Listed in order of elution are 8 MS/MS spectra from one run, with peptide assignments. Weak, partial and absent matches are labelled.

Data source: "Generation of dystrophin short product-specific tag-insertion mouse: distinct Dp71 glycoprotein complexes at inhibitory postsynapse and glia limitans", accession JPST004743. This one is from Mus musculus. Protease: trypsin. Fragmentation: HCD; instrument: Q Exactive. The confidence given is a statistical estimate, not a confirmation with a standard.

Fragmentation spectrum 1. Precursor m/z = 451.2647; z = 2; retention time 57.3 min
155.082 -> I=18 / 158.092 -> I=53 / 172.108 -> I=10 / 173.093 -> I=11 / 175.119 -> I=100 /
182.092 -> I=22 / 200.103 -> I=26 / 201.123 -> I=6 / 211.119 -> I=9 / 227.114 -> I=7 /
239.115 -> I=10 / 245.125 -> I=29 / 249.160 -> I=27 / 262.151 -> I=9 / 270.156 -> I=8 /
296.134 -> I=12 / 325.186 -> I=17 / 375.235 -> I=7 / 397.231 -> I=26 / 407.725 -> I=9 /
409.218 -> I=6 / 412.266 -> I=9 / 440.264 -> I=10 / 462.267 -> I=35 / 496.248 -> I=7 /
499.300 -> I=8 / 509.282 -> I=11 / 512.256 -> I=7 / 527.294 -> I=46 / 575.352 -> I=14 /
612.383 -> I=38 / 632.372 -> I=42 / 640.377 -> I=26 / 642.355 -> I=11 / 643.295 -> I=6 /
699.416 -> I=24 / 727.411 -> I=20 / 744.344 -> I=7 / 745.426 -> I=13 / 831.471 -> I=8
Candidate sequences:
  QRIEISR | 50%
  AR(+14.02)GLDLSR | 10%
The fragments do not clearly separate these candidates.
Observed mass: 900.515 Da
Peak annotations for the first candidate:
y1	175.119
y2	262.151
y3	375.235
b4	527.294
b5	640.377
b6	727.411
y1-NH3	158.092
y2-NH3	245.125
b4-H2O	509.282
a4	499.300
a5	612.383
a6	699.416

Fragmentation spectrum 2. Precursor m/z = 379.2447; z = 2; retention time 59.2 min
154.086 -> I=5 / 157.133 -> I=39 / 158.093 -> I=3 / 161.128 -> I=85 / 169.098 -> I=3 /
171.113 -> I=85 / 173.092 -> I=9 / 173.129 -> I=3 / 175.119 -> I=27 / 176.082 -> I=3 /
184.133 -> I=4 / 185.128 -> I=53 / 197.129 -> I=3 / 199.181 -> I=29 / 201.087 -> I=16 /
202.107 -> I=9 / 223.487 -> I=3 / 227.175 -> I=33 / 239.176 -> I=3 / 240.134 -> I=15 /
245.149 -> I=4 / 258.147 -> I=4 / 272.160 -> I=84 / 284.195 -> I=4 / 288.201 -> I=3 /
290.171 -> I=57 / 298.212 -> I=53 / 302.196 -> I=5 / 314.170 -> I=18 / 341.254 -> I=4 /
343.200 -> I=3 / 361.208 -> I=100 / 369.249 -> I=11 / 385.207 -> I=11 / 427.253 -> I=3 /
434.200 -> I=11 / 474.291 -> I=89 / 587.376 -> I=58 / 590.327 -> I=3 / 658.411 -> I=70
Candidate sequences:
  VAILAEK(+14.02) | 50%
  VAILAE(+14.02)K | 35%
The doubt is over which residue is modified.
Observed mass: 756.475 Da
Peak annotations for the first candidate:
y1	161.128
y2	290.171
y3	361.208
y4	474.291
y5	587.376
y6	658.411
b2	171.113
b3	284.195
y2-H2O	272.160
y3-H2O	343.200
int(AI-CO)	157.133
int(AE-CO)	173.092
int(AI)	185.128
int(IL-CO)	199.181
int(AE)	201.087
int(IL)	227.175
int(AIL)	298.212
int(LAE)	314.170
int(AILA)	369.249
int(ILAE)	427.253

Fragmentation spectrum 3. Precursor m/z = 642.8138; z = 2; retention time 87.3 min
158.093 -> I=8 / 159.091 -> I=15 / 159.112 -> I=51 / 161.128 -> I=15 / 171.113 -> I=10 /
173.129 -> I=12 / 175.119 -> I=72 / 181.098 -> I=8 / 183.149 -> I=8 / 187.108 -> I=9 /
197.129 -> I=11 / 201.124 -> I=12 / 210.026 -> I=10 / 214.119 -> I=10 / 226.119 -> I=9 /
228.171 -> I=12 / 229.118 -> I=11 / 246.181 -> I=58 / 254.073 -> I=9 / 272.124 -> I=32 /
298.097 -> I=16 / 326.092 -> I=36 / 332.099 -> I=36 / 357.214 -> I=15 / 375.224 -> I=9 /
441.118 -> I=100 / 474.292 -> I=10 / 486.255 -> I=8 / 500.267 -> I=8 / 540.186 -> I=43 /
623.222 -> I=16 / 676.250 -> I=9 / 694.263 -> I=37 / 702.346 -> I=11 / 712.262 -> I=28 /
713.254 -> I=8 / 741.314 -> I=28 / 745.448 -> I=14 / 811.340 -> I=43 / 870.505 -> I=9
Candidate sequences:
  (+27.99)-C(+57.02)HDVTAVVEVK | 90%
Calculated mass: 1283.6180 Da
Mass error: -3.8 ppm
Observed mass: 1283.613 Da
Residues the ladder does not order: C1-H2, T5-V7, V10-K11
Peak annotations:
y2	246.181
y3	375.224
y4	474.292
y7	745.448
b2	326.092
b3	441.118
b4	540.186
b7	811.340
y2-H2O	228.171
y3-H2O	357.214
b5-H2O	623.222
b6-H2O	694.263
a2	298.097
int(AV)	171.113
int(VT-CO)	173.129
int(VT)	201.124
int(VE)	229.118

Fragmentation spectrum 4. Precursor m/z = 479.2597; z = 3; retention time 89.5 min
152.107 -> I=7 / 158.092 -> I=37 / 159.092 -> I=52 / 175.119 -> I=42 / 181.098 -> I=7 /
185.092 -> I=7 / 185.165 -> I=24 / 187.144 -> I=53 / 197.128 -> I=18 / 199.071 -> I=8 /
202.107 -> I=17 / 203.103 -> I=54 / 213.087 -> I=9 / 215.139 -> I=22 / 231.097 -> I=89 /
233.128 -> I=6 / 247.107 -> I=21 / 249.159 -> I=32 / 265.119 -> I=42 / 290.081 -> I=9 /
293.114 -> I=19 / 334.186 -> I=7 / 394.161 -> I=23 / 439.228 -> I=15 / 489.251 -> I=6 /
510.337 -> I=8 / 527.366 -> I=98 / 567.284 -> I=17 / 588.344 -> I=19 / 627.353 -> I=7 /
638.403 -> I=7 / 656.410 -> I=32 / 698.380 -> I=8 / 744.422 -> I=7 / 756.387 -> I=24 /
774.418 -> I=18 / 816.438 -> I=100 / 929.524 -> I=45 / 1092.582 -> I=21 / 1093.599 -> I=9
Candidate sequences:
  ITEYLC(+57.02)EPLR(+14.02)K | 85%
Calculated mass: 1434.7541 Da
Mass error: +2.2 ppm
Observed mass: 1434.757 Da
Residues the ladder does not order: I1-T2, P8-K11
Peak annotations:
y4	527.366
y5	656.410
y6	816.438
y7	929.524
y8	1092.582
b2	215.139
y4-NH3	510.337
y5-H2O	638.403
b2-H2O	197.128
a2	187.144
int(TEY)	394.161

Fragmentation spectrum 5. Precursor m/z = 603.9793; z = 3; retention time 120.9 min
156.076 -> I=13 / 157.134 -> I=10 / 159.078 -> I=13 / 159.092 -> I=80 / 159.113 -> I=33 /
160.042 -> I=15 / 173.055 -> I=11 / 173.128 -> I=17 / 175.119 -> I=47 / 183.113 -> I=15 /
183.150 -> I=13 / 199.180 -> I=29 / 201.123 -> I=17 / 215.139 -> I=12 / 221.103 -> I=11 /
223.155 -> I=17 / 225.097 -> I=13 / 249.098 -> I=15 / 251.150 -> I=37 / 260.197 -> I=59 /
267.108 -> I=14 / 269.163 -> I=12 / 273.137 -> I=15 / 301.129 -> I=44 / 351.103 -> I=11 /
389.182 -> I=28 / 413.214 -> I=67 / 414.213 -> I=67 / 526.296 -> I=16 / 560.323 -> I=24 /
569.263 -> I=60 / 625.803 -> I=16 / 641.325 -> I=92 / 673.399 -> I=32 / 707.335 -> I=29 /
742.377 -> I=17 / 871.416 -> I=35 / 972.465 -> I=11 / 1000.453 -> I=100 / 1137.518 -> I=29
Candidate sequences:
  (+27.99)-RIDLDTEEHIYHLK | 85%
Calculated mass: 1808.9057 Da
Mass error: +5.7 ppm
Observed mass: 1808.916 Da
Residues the ladder does not order: R1-D3, L13-K14
Peak annotations:
y2	260.197
y4	560.323
y5	673.399
b3	413.214
b4	526.296
b5	641.325
b6	742.377
b7	871.416
b8	1000.453
b9	1137.518
b9 2+	569.263
b10 2+	625.803
b11 2+	707.335
a8	972.465
int(HI-CO)	223.155
int(EH-H2O)	249.098
int(HI)	251.150
int(EH)	267.108
int(YH-CO)	273.137
int(YH)	301.129
int(HIY)	414.213

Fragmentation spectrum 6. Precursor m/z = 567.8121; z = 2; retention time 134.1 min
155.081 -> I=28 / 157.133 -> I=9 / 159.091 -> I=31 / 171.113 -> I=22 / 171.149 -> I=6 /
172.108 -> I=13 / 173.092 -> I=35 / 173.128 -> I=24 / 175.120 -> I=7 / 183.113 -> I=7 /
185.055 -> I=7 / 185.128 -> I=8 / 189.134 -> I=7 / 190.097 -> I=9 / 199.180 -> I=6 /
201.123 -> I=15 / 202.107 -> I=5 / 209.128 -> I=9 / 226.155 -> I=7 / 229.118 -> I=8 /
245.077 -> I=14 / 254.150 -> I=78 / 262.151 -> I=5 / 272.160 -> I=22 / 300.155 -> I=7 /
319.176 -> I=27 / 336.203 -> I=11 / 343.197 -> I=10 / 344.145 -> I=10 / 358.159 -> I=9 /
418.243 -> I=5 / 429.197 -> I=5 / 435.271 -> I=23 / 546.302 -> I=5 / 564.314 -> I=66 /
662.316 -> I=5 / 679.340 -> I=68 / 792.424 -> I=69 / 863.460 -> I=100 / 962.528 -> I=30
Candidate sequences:
  ATVALDEVFR(+14.02) | 90%
Calculated mass: 1133.6081 Da
Mass error: +1.4 ppm
Observed mass: 1133.610 Da
Residues the ladder does not order: A1-T2
Peak annotations:
y1	189.134
y2	336.203
y3	435.271
y4	564.314
y5	679.340
y6	792.424
y7	863.460
y8	962.528
b2	173.092
b3	272.160
b4	343.197
y1-NH3	172.108
y2-NH3	319.176
y3-NH3	418.243
y4-H2O	546.302
y5-NH3	662.316
b2-H2O	155.081
b3-H2O	254.150
int(AL-CO)	157.133
int(VA)	171.113
int(TV-CO)	173.128
int(TV-H2O)	183.113
int(AL)	185.128
int(TV)	201.123
int(LD)	229.118
int(DE)	245.077
int(ALD)	300.155
int(DEV)	344.145
int(LDE)	358.159
int(ALDE)	429.197

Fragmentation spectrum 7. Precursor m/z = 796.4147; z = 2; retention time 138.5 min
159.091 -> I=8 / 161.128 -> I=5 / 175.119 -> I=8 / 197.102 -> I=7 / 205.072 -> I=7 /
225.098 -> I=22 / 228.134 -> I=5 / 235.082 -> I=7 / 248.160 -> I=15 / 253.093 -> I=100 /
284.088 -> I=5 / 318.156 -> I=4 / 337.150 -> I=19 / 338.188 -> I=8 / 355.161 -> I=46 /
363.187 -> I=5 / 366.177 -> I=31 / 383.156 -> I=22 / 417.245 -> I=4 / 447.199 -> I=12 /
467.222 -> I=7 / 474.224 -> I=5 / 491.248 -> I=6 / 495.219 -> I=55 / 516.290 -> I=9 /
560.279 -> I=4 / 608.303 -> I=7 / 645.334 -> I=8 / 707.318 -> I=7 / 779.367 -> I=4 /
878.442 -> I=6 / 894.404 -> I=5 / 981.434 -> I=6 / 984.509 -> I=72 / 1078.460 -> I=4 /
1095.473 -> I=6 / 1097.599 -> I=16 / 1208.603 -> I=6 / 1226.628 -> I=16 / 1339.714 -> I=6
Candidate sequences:
  (+27.99)-SHLELPLEENLNR | 70%
  S(+27.99)HLELPLEENLNR | 15%
The doubt is over which residue is modified.
Observed mass: 1590.815 Da
Peak annotations for the first candidate:
y1	175.119
y4	516.290
y5	645.334
y8	984.509
y9	1097.599
y10	1226.628
y11	1339.714
b2	253.093
b3	366.177
b4	495.219
b5	608.303
b2-H2O	235.082
a2	225.098
a3	338.188
a4	467.222
int(NL)	228.134

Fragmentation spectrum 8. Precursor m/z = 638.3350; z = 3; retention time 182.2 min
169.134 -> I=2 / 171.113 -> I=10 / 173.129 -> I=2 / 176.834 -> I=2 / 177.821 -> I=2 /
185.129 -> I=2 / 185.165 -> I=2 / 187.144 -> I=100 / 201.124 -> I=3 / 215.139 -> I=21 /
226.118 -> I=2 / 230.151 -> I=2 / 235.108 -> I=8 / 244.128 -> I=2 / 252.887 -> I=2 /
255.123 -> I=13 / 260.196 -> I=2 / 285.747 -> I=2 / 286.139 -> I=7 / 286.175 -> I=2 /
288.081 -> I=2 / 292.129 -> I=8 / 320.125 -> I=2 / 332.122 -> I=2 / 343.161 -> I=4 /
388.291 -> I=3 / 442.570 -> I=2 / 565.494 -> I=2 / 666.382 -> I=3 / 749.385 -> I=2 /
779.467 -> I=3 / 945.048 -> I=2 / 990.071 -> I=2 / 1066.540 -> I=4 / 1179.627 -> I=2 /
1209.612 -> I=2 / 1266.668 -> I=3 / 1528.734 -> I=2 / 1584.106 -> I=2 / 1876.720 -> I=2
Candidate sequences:
  TIAVDFSLDD(+57.02)IYDKIK | 40%
  TIAVDFSLD(+57.02)DIYDKIK | 35%
The doubt is over which residue is modified.
Observed mass: 1911.983 Da
Peak annotations for the first candidate:
y2	260.196
y3	388.291
y5	666.382
y6	779.467
y8	1066.540
y9	1179.627
y10	1266.668
y12	1528.734
b2	215.139
b3	286.175
a2	187.144
int(AV)	171.113
int(SL-CO)	173.129
int(IA)	185.129
int(SL)	201.124
int(FS)	235.108
int(DK)	244.128
int(D(+57.02)I)	286.139
int(DD(+57.02))	288.081